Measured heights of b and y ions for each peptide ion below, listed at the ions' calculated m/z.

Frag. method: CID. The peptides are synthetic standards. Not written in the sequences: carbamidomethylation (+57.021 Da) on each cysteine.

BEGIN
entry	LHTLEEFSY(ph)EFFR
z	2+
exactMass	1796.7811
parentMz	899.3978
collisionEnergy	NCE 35
mass;height;Ion
251.150;1.00;b2
322.187;9.00;y2
352.198;25.00;b3
362.187;2.00;b6²⁺
435.721;3.00;b7²⁺
465.282;11.00;b4
469.256;11.00;y3
479.237;4.00;b8²⁺
538.218;2.00;y7²⁺
594.325;39.99;b5
598.298;16.00;y4
600.752;3.00;b9²⁺
602.739;2.00;y8²⁺
665.274;5.00;b10²⁺
723.367;42.99;b6
738.808;3.00;b11²⁺
774.326;7.00;y11²⁺
812.342;24.00;b12²⁺
841.328;60.01;y5
842.856;39.99;y12²⁺
870.436;66.02;b7
928.360;64.99;y6
957.468;21.00;b8
1075.428;66.02;y7
1200.497;3.00;b9
1204.471;39.99;y8
1329.540;13.00;b10
1333.514;38.99;y9
1446.598;56.98;y10
1547.645;100.00;y11
1623.677;17.00;b12
END

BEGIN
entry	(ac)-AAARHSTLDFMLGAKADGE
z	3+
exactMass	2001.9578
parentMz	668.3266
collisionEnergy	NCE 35
mass;height;Ion
369.188;4.00;b7²⁺
391.146;2.00;y4
412.230;4.00;b4
425.730;3.00;b8²⁺
446.216;1.00;y9²⁺
483.244;68.99;b9²⁺
519.241;9.00;y5
549.289;3.00;b5
556.778;100.00;b10²⁺
577.263;3.00;y11²⁺
590.278;14.00;y6
622.298;87.01;b11²⁺
633.805;2.00;y12²⁺
636.321;5.00;b6
647.299;77.98;y7
678.840;11.00;b12²⁺
707.351;22.00;b13²⁺
737.369;2.00;b7
742.869;11.00;b14²⁺
760.384;37.01;y8
796.375;1.00;y15²⁺
806.917;7.00;b15²⁺
842.435;6.00;b16²⁺
850.453;3.00;b8
874.425;2.00;y16²⁺
891.424;12.00;y9
899.949;17.00;b17²⁺
909.944;2.00;y17²⁺
928.460;10.00;b18²⁺
945.462;2.00;y18²⁺
965.480;4.00;b9
1038.492;7.00;y10
1112.548;2.00;b10
1153.519;2.00;y11
1243.589;2.00;b11
END

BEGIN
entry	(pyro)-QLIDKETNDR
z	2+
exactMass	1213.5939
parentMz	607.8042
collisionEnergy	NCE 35
mass;height;Ion
175.119;6.00;y1
290.146;5.00;y2
338.207;6.00;b3
355.690;3.00;b6²⁺
381.691;48.00;y6²⁺
404.189;14.00;y3
406.213;1.00;b7²⁺
439.204;33.01;y7²⁺
453.234;5.00;b4
495.746;23.00;y8²⁺
505.237;81.98;y4
520.748;1.00;b9²⁺
552.288;3.00;y9²⁺
581.329;5.00;b5
634.279;100.00;y5
710.372;21.00;b6
762.374;33.01;y6
811.420;5.00;b7
877.401;32.01;y7
925.463;3.00;b8
990.485;2.00;y8
1040.490;24.00;b9
END

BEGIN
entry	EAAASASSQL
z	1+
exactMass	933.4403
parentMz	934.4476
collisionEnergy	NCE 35
mass;height;Ion
272.124;3.00;b3
343.161;1.00;b4
347.193;2.00;y3
430.193;9.00;b5
434.225;6.00;y4
501.230;15.00;b6
505.262;16.00;y5
588.262;11.00;b7
592.294;31.01;y6
663.331;22.00;y7
675.294;26.00;b8
734.368;17.00;y8
803.353;100.00;b9
805.405;2.00;y9
END

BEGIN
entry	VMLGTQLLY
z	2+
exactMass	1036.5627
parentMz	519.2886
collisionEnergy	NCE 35
mass;height;Ion
182.081;46.00;y1
231.116;5.00;b2
295.165;15.00;y2
344.200;4.00;b3
401.222;3.00;b4
408.249;18.99;y3
502.269;31.01;b5
536.308;24.00;y4
630.328;16.00;b6
637.356;3.00;y5
694.377;8.00;y6
743.412;24.00;b7
807.461;4.00;y7
856.496;100.00;b8
END

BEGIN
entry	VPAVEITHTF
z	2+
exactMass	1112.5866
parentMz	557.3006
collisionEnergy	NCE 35
mass;height;Ion
166.086;3.00;y1
197.128;2.00;b2
267.134;5.00;y2
268.166;5.00;b3
367.234;4.00;b4
374.187;12.00;y6²⁺
404.193;3.00;y3
423.721;2.00;y7²⁺
424.237;4.00;b8²⁺
459.240;2.00;y8²⁺
474.761;29.00;b9²⁺
496.277;100.00;b5
505.241;15.00;y4
507.766;41.99;y9²⁺
609.361;2.00;b6
618.325;13.00;y5
710.408;2.00;b7
747.367;14.00;y6
846.436;7.00;y7
847.467;8.00;b8
917.473;13.00;y8
948.515;5.00;b9
1014.525;3.00;y9
END

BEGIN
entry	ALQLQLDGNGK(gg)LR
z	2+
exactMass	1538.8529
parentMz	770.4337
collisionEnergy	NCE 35
mass;height;Ion
288.203;16.00;y2
313.187;37.01;b3
426.271;27.00;b4
493.773;2.00;y8²⁺
530.341;12.00;y3
554.330;22.00;b5
557.802;3.00;y9²⁺
587.362;34.01;y4
614.344;8.00;y10²⁺
667.414;31.01;b6
678.373;17.00;y11²⁺
701.405;14.00;y5
734.915;6.00;y12²⁺
758.427;64.99;y6
782.441;13.00;b7
839.462;5.00;b8
873.454;100.00;y7
953.505;7.00;b9
986.538;95.02;y8
1010.527;4.00;b10
1114.596;50.98;y9
1227.680;27.00;y10
1252.664;9.00;b11
1355.739;1.00;y11
1365.749;10.00;b12
END

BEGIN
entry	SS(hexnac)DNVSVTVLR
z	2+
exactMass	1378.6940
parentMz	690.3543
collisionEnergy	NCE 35
mass;height;Ion
288.203;16.00;y2
378.151;1.00;b2
387.271;12.00;y3
444.269;2.00;y8²⁺
488.319;58.01;y4
493.178;2.00;b3
501.783;7.00;y9²⁺
587.388;16.00;y5
607.221;3.00;b4
646.838;5.00;y10²⁺
674.420;100.00;y6
706.289;10.00;b5
773.488;11.00;y7
887.531;6.00;y8
892.389;3.00;b7
993.437;1.00;b8
1002.558;18.01;y9
1092.505;2.00;b9
1205.590;2.00;b10
END

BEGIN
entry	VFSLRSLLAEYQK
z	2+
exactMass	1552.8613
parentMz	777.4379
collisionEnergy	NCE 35
mass;height;Ion
247.144;2.00;b2
275.171;9.00;y2
334.176;2.00;b3
438.235;28.00;y3
554.311;1.00;y9²⁺
558.824;3.00;b10²⁺
567.277;17.00;y4
603.361;9.00;b5
610.854;6.00;y10²⁺
638.314;28.00;y5
640.356;4.00;b11²⁺
654.370;12.00;y11²⁺
690.393;6.00;b6
704.385;2.00;b12²⁺
727.904;10.00;y12²⁺
751.398;14.00;y6
803.477;15.00;b7
864.483;3.00;y7
916.561;47.00;b8
951.515;11.00;y8
987.599;50.98;b9
1107.616;4.00;y9
1116.641;100.00;b10
1220.700;1.00;y10
1279.704;54.00;b11
1307.732;7.00;y11
1407.763;40.99;b12
END

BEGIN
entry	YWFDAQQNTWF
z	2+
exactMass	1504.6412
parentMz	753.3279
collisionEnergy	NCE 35
mass;height;Ion
350.150;48.73;b2
352.166;17.95;y2
453.213;12.82;y3
497.218;35.90;b3
567.256;23.09;y4
612.245;41.02;b4
683.282;76.93;b5
695.315;100.00;y5
811.341;100.00;b6
823.373;58.98;y6
894.410;15.39;y7
939.400;38.46;b7
1009.437;53.86;y8
1053.443;20.51;b8
1154.490;61.57;b9
1156.506;7.70;y9
1340.569;33.34;b10
END